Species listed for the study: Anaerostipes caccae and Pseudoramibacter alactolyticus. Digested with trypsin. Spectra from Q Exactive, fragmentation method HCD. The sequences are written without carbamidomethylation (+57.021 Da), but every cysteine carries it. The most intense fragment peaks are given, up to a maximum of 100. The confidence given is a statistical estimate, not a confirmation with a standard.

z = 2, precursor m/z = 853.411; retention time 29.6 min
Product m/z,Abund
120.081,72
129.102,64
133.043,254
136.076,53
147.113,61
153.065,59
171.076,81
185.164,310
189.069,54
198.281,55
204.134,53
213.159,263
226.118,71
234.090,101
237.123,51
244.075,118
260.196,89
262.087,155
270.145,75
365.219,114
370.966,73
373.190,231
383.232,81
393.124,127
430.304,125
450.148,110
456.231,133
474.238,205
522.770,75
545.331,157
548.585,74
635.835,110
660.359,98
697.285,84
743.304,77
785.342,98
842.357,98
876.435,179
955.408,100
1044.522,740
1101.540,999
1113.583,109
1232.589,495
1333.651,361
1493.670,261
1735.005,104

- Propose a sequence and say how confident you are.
  IVCTMGPATDDDAVLK
ID confidence: high, 99%

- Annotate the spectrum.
  m/z 1101.540: y11
m/z 1044.522: y10
m/z 1232.589: y12
m/z 1333.651: y13
m/z 185.164: a2
m/z 213.159: b2
m/z 1493.670: y14
m/z 133.043: imm C(cam)
m/z 373.190: b3
m/z 474.238: b4
m/z 876.435: y8
m/z 545.331: y5
m/z 262.087: internal CT
m/z 456.231: b4-H2O
m/z 393.124: internal CTM
m/z 430.304: y4
m/z 244.075: internal CT-H2O
m/z 450.148: internal CTMG
m/z 234.090: internal CT-CO
m/z 660.359: y6
m/z 260.196: y2
m/z 522.770: y10^2
m/z 270.145: internal PAT
m/z 226.118: internal GPA
m/z 129.102: y1-H2O
m/z 147.113: y1
m/z 189.069: internal MG

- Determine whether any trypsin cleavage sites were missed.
  None were missed.